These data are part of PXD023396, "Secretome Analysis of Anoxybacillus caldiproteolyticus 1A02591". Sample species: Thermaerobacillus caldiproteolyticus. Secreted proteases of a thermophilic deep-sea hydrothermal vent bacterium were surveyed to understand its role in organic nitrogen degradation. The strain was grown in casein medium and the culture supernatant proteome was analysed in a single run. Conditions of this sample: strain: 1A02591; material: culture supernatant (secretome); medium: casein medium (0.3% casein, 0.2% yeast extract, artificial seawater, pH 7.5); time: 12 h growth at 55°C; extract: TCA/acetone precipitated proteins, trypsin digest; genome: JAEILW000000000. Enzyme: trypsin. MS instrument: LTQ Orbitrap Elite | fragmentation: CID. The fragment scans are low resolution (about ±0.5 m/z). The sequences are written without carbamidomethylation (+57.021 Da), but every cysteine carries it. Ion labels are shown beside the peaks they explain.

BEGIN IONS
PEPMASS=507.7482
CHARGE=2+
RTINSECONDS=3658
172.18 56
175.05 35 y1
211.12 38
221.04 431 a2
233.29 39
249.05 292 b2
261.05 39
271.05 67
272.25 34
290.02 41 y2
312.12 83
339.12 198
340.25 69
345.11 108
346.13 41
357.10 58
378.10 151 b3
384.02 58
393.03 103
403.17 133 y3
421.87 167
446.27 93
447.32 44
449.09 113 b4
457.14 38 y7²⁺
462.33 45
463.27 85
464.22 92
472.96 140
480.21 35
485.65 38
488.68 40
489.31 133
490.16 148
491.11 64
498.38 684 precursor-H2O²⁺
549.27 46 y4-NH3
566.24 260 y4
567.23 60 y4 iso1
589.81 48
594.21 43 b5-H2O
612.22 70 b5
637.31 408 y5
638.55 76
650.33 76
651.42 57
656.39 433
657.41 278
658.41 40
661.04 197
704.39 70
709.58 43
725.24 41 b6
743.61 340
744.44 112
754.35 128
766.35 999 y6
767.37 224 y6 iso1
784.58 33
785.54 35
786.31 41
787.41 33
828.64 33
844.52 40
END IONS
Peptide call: TFEAYIDR
Conf.: 99%
Close rivals: n/a
Mods: none; Monoisotopic mass: 1013.4818 Da; Intensity explained: 49%; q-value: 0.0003; Species: Thermaerobacillus caldiproteolyticus; Observed mass: 1013.482 Da